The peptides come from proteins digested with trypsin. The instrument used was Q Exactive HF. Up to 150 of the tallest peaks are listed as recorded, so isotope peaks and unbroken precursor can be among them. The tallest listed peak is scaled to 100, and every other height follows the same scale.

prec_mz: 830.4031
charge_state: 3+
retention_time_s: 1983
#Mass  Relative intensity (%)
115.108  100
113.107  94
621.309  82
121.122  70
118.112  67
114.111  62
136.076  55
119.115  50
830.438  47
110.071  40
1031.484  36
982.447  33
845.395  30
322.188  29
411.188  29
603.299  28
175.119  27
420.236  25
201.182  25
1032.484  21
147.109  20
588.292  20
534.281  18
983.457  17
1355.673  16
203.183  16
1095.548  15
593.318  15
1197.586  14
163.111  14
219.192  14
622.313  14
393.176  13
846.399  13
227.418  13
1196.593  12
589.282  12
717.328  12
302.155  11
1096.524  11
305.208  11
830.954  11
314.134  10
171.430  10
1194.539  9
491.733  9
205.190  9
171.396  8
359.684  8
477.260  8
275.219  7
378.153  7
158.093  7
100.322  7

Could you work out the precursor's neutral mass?
Evaluating 3 × (m/z − 1.00728) gives 2488.187 Da.

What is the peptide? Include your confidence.
(itraq8)-DGGSPPTDYVTLHQEHEFR [99%]

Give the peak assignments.
110.071 = imm H; 113.107 = reporter; 114.111 = reporter; 115.108 = reporter; 118.112 = reporter; 119.115 = reporter; 121.122 = reporter; 136.076 = imm Y; 158.093 = y1-NH3; 175.119 = y1; 314.134 = PTD internal; 322.188 = y2; 411.188 = PPTD internal; 420.236 = b1; 477.260 = b2; 491.733 = y7++; 534.281 = b3; 588.292 = y4; 593.318 = a4; 603.299 = b4-H2O; 621.309 = b4; 622.313 = b4 iso1; 717.328 = y5; 845.395 = y6; 846.399 = y6 iso1; 982.447 = y7; 983.457 = y7 iso1; 1031.484 = b8; 1032.484 = b8 iso1; 1095.548 = y8; 1194.539 = b9; 1196.593 = y9; 1197.586 = y9 iso1